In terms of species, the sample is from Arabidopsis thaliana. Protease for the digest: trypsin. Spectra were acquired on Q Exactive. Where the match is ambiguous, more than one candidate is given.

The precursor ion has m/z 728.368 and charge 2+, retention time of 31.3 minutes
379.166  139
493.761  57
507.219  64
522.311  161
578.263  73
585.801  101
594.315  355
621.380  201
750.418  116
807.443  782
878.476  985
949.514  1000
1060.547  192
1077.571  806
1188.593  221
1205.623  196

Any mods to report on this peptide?
The answer is no.

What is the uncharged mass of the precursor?
By the relation M = (m/z − 1.00728) × 2, M is 1454.721 Da.

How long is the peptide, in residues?
The peptide has 13 residues.

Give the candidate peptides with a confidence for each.
SYQQAAGEVFVTR - 99%

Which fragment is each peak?
y4: 522.31
y5: 621.38
y6: 750.42
y7: 807.44
y8: 878.48
y9: 949.51
y10: 1077.57
y11: 1205.62
b3: 379.17
b4: 507.22
b5: 578.26
y10-NH3: 1060.55
y11-NH3: 1188.59
y11-H2O(2+): 594.32

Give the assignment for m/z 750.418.
Identity of m/z 750.418: y6 - the last 6 residues (EVFVTR), charge 1+.

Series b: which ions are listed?
b3, b4 and b5.